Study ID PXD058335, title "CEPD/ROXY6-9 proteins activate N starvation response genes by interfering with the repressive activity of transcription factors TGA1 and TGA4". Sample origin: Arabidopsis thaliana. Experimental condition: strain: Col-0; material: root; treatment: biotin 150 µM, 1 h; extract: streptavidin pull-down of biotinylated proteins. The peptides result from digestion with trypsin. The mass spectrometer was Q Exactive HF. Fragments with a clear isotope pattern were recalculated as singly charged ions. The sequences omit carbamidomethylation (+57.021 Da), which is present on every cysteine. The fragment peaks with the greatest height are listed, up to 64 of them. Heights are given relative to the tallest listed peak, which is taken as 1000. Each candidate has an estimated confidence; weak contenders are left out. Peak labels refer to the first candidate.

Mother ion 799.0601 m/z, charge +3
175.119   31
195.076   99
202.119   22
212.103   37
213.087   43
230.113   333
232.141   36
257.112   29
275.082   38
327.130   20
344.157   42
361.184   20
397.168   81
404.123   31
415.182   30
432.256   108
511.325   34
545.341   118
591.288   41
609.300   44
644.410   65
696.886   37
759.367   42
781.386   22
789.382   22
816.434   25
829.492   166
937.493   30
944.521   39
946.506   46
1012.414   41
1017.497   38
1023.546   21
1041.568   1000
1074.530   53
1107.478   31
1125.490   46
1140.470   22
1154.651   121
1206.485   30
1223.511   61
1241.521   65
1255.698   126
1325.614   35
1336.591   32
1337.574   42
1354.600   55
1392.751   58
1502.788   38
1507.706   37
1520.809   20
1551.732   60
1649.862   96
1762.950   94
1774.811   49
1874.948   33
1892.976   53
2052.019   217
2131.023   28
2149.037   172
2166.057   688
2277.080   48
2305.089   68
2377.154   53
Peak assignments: 175.119: y(1) +R, 232.141: y(2) +G, 432.256: y(4) +SI, 545.341: y(5) +I, 644.410: y(6) +V, 829.492: y(8) +GQ, 944.521: y(9) +D, 1041.568: y(10) +P, 1154.651: y(11) +L, 1255.698: y(12) +T, 1392.751: y(13) +H, 696.886: y(13)²⁺, 1520.809: y(14) +Q, 1649.862: y(15) +E, 1762.950: y(16) +I, 946.506: y(17)²⁺ +E, 2052.019: y(18) +C, 2166.057: y(19) +N, 230.113: b(2) +TQ, 344.157: b(3) +N, 1140.470: b(9), 1241.521: b(10) +T, 1354.600: b(11) +L, 1023.546: y(10)-H2O, 816.434: y(15)-H2O²⁺, 1874.948: y(17)-NH3, 937.493: y(17)-H2O²⁺, 1017.497: y(18)-H2O²⁺, 2149.037: y(19)-NH3, 1074.530: y(19)-H2O²⁺, 2277.080: y(20)-NH3, 212.103: b(2)-H2O, 213.087: b(2)-NH3, 327.130: b(3)-NH3, 1223.511: b(10)-H2O, 1336.591: b(11)-H2O, 1337.574: b(11)-NH3, 202.119: a(2), 275.082: NC internal, 404.123: NCE internal
Candidate: TQNCEIEQHTLPDGQVISIGR
Confidence in the match: confident, 99%
Modifications: only the fixed ones
Share of listed intensity explained: 81%
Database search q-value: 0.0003
From protein: Actin-related protein 7 (ARP7, Q8L4Y5)